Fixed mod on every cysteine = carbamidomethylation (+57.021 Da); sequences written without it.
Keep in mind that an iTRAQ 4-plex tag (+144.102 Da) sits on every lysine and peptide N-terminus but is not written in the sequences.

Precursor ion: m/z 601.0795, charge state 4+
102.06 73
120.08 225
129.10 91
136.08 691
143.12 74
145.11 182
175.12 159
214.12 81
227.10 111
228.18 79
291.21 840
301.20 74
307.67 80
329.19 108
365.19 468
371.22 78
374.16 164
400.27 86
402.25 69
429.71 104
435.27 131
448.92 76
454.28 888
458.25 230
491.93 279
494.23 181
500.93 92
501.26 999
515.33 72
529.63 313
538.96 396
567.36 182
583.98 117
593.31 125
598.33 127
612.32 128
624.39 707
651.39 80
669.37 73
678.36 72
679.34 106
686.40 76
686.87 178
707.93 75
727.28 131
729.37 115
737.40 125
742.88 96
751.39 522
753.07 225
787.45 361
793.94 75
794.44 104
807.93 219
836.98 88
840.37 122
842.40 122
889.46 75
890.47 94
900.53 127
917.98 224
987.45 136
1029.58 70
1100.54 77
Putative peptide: SRPEDEELKELYGLYK
Conf.: almost certain
Alternative assignments: none in contention
Chemical formula: C100[13C]9H173N24[15N]3O33
Error: -0.5 ppm
Share of listed intensity explained: 72%
Bonds covered: 12 of 15
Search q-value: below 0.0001
Protein match: Acyl-CoA-binding domain-containing protein 7 (Acbd7, Q9D258)
Residues: 19-34
Measured neutral mass: 2400.289 Da
Peak identities: y1 (291.21), y2 (454.28), y3 (567.36), y4 (624.39), y5 (787.45), y6 (900.53), y7 (1029.58), y8^2 (651.39), y9^2 (707.93), y11^2 (836.98), b4^2 (307.67), b5 (729.37), b5^2 (365.19), b6^2 (429.71), b7 (987.45), b7^2 (494.23), b8 (1100.54), b9^2 (686.87), b9^3 (458.25), b10^2 (751.39), b10^3 (501.26), b11^2 (807.93), b11^3 (538.96), b12^2 (889.46), b12^3 (593.31), b13^2 (917.98), b13^3 (612.32), b2-NH3 (371.22), b9-NH3^2 (678.36), b10-NH3^2 (742.88), int. PE (227.10), int. KE (402.25), int. ELK (515.33), imm. E (102.06), imm. Y (136.08), intact tag (145.11)

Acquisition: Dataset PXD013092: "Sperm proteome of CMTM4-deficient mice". organism=Mus musculus. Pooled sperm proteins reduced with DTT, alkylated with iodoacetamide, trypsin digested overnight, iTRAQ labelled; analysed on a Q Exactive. Experimental condition: material: sperm; itraq mix: Cmtm4 knockout and wild type. The digest was prepared with trypsin. The instrument used was Q Exactive.